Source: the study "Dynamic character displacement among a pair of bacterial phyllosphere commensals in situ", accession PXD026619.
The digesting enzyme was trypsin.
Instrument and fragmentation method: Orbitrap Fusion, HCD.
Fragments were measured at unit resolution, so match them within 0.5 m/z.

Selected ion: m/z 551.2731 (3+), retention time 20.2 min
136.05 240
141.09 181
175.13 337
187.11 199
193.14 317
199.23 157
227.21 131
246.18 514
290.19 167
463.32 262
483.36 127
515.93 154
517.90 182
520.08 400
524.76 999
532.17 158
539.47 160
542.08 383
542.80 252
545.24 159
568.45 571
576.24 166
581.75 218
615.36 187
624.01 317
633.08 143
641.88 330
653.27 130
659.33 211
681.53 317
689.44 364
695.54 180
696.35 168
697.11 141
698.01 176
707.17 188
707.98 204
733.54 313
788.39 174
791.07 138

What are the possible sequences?
1) ADSNEPIHVAKEDAR | 0.99

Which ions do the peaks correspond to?
175.13 y1
187.11 b2
246.18 y2 or a3
463.32 y8(2+)
517.90 b10(2+)
520.08 y9(2+)
568.45 y10(2+)
581.75 b11(2+)
633.08 y11(2+)
689.44 y6
733.54 y13(2+)
788.39 y7
791.07 y14(2+)

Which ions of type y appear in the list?
y1, y6, y7, y8, y9, y10, y11, y13 and y14.

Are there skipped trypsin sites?
Count: 1. Location: after K11.

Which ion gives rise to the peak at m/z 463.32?
At m/z 463.32 the ion is y8(2+), which denotes the last 8 residues (HVAKEDAR), charge 2+.

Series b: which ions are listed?
b2, b10 and b11.